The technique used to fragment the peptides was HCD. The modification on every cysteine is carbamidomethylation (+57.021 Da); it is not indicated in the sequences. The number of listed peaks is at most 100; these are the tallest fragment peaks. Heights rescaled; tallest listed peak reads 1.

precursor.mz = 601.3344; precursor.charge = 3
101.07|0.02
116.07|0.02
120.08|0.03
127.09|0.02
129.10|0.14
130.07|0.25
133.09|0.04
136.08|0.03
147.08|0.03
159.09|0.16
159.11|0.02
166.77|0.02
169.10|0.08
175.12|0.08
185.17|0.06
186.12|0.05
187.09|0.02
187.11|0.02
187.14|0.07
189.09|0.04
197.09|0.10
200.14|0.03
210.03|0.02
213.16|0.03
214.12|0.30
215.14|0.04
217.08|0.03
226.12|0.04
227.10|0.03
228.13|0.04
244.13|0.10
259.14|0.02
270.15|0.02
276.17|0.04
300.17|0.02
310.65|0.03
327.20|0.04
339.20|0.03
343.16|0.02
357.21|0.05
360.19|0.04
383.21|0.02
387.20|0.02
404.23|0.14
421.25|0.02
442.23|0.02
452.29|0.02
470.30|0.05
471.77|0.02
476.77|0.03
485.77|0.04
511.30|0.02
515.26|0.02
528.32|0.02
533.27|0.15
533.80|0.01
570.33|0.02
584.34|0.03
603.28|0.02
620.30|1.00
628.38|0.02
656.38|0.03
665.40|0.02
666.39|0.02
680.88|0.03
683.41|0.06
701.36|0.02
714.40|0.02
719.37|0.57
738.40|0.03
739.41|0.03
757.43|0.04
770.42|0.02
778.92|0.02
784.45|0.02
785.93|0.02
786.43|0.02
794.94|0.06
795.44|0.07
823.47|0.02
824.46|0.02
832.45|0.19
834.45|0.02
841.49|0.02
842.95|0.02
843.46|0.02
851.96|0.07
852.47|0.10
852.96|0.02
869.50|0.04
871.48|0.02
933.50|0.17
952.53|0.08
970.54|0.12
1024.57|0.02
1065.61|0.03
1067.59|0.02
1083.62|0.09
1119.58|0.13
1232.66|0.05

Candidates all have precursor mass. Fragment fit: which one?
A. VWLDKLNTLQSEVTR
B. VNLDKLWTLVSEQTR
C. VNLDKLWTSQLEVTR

B

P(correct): 99%
Peak labels:
m/z 175.12: y1
m/z 276.17: y2
m/z 404.23: y3
m/z 533.27: y4
m/z 620.30: y5
m/z 310.65: y5 2+
m/z 719.37: y6
m/z 360.19: y6 2+
m/z 832.45: y7
m/z 933.50: y8
m/z 1119.58: y9
m/z 1232.66: y10
m/z 680.88: y11 2+
m/z 738.40: y12 2+
m/z 794.94: y13 2+
m/z 851.96: y14 2+
m/z 214.12: b2
m/z 327.20: b3
m/z 442.23: b4
m/z 570.33: b5
m/z 683.41: b6
m/z 869.50: b7
m/z 970.54: b8
m/z 485.77: b8 2+
m/z 1083.62: b9
m/z 259.14: y2-NH3
m/z 387.20: y3-NH3
m/z 515.26: y4-H2O
m/z 701.36: y6-H2O
m/z 785.93: y13-H2O 2+
m/z 786.43: y13-NH3 2+
m/z 842.95: y14-H2O 2+
m/z 197.09: b2-NH3
m/z 665.40: b6-H2O
m/z 666.39: b6-NH3
m/z 852.47: b7-NH3
m/z 952.53: b8-H2O
m/z 476.77: b8-H2O 2+
m/z 1065.61: b9-H2O
m/z 533.80: b9-NH3 2+
m/z 186.12: a2
m/z 841.49: a7
m/z 159.11: int VS-CO
m/z 169.10: int VS-H2O
m/z 185.17: int LV-CO
m/z 187.11: int VS
m/z 187.14: int TL-CO
m/z 189.09: int SE-CO
m/z 200.14: int NL-CO
m/z 213.16: int LV
m/z 215.14: int TL
m/z 217.08: int SE
m/z 228.13: int NL
m/z 244.13: int DK
m/z 300.17: int LW
m/z 343.16: int NLD
m/z 357.21: int LDK
m/z 470.30: int LDKL
m/z 101.07: immonium Q
m/z 159.09: immonium W
m/z 795.44: y13 2+ isotope
m/z 843.46: y14-H2O 2+ isotope